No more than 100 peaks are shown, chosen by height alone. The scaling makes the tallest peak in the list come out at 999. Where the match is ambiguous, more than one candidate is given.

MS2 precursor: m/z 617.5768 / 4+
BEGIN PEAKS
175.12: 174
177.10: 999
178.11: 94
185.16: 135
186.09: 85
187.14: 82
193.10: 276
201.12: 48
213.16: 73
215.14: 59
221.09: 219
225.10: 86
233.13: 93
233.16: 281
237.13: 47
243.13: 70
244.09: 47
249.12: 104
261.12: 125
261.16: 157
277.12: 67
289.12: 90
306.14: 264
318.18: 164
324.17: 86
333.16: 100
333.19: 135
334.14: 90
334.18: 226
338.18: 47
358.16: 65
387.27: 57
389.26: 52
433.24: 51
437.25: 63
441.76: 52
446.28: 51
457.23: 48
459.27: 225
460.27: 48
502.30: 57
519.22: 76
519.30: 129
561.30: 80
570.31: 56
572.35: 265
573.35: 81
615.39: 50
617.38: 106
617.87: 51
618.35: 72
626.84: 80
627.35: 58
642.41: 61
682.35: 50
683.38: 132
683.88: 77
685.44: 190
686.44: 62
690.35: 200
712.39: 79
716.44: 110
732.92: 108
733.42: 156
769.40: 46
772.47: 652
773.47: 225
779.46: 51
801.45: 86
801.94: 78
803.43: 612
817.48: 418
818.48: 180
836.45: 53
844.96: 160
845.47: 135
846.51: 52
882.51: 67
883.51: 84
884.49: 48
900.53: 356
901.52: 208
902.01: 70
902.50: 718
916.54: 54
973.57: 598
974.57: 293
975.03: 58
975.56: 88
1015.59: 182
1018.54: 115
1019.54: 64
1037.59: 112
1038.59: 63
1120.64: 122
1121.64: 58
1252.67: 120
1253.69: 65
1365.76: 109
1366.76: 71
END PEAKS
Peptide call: [Carbamidomethyl]-FENAFLSHVISQHQSLLGNIR
Estimated confidence: weak, 60%
Alternative assignments: FE[Carbamidomethyl]NAFLSHVISQHQSLLGNIR [very weak, 5%]
Precursor neutral mass: 2466.278 Da
Peaks accounted for, taking the likeliest candidate: 175.12 y1, 177.10 a1, 178.11 a1+i, 306.14 a2, 324.17 internal SHV, 333.16 internal NAF, 334.14 b2, 338.18 internal LSH, 437.25 internal LSHV, 441.76 y8-H2O²⁺, 459.27 y4, 460.27 y4+i, 519.22 b4, 519.30 y9²⁺, 572.35 y5, 573.35 y5+i, 626.84 y11²⁺, 627.35 y11²⁺+i, 683.38 y12²⁺, 683.88 y12²⁺+i, 685.44 y6, 686.44 y6+i, 732.92 y13²⁺, 733.42 y13²⁺+i, 772.47 y7, 773.47 y7+i, 801.45 y14²⁺, 801.94 y14²⁺+i, 836.45 y15-NH3²⁺, 844.96 y15²⁺, 845.47 y15²⁺+i, 882.51 y8-H2O, 883.51 y8-NH3, 900.53 y8, 901.52 y8+i, 975.03 y17²⁺, 1037.59 y9, 1038.59 y9+i, 1252.67 y11, 1365.76 y12, 1366.76 y12+i

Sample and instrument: The specimen is from Mus musculus. Conditions of this sample: genotype: wild type. Cleavage enzyme: trypsin. Mass spectrometer: Q Exactive Plus. Fragmentation method: HCD.